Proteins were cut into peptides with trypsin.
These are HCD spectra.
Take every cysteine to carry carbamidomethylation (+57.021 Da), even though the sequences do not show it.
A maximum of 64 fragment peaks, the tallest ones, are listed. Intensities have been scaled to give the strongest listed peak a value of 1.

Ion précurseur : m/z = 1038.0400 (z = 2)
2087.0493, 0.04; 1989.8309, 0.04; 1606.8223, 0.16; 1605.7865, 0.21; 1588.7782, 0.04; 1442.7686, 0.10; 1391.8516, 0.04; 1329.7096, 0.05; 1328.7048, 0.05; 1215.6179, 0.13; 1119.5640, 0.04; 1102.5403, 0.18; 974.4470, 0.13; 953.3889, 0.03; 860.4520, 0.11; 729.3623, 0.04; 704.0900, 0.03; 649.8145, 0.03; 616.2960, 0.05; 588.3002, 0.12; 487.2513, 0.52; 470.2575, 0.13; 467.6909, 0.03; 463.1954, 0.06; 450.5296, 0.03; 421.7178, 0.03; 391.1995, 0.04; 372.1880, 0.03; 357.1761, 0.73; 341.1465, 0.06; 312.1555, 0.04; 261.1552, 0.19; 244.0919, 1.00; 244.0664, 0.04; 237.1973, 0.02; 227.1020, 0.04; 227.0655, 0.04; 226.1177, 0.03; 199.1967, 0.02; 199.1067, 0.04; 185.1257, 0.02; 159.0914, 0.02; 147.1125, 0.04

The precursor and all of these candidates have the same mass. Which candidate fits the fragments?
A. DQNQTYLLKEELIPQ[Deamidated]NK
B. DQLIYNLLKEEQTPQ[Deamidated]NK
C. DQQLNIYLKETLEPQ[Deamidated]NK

B, i.e. DQLIYNLLKEEQTPQ[Deamidated]NK.

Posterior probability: 90%
Other contenders: DQLIYNLLKEEQTPQN[Deamidated]K, 5%
Fragment ions (first sequence): 147.1125 y(1), 261.1552 y(2), 487.2513 y(4), 588.3002 y(5), 974.4470 y(8), 1102.5403 y(9), 1215.6179 y(10), 1328.7048 y(11), 244.0919 b(2), 357.1761 b(3), 470.2575 b(4), 860.4520 b(7), 372.1880 y(3)-H2O, 1588.7782 y(13)-NH3, 227.0655 b(2)-NH3, 616.2960 b(5)-NH3, 729.3623 b(6)-H2O, 199.1067 internal TP, 227.1020 internal PQ[Deamidated], 341.1465 internal PQ[Deamidated]N, 391.1995 internal IYN, 1329.7096 y(11) isotope